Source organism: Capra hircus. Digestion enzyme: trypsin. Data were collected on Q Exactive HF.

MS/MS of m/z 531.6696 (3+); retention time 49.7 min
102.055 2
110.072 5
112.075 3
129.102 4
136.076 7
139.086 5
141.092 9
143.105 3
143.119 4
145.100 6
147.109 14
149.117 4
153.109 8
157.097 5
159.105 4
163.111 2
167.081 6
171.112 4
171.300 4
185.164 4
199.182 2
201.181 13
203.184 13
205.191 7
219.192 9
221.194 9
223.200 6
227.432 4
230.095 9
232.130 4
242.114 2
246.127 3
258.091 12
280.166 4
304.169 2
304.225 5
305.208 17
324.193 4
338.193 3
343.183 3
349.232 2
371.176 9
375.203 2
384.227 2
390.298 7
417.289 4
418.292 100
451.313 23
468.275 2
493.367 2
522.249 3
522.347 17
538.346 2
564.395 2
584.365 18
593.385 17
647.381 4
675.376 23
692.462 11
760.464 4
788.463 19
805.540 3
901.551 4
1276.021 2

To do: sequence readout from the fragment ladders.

The precursor ion (m/z 531.6696, charge 3+) has a neutral mass of 1591.987 Da.

y ions in order from the C-terminus, measured from water plus a proton (19.018):
y1 451.313: +432.295 = K(+304.21)
y2 522.347: +71.034 = A
y3 593.385: +71.038 = A
y4 692.462: +99.077 = V
y5 805.540: +113.078 = L/I
From the final y ion to the whole peptide (MH+): 787.45 = a stretch that the mass alone does not identify

The b-ion series, read from the N-terminus, with a start of 1.007 (one proton):
b1 418.292: +417.285 = L/I with the terminal +304.21
b3 675.376: +257.084 = maybe C(+57.02) + P, or E + Q; order not shown
b4 788.463: +113.087 = L/I
b5 901.551: +113.088 = L/I

Result: [iTRAQ8plex]-L{257.084}LLVAAK[iTRAQ8plex], incomplete where a mass is shown. L = Leu or Ile.

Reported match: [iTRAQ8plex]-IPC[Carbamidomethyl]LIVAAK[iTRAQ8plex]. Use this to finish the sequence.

257.084: PC[Carbamidomethyl], 257.083 by calculation
Its calculated mass is 1591.994 Da, and the precursor gives 1591.987.

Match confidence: 99%
Ion assignments:
| m/z | ion |
|---|---|
| 418.29 | b1 |
| 451.31 | y1 |
| 675.38 | b3 |
| 788.46 | b4 |
| 593.39 | y3 |
| 522.35 | y2 |
| 305.21 | intact tag |
| 258.09 | internal PC[Carbamidomethyl] |
| 692.46 | y4 |
| 230.10 | internal PC[Carbamidomethyl]-CO |
| 390.30 | a1 |
| 171.11 | internal VA |
| 760.46 | a4 |
| 901.55 | b5 |
| 647.38 | a3 |
| 805.54 | y5 |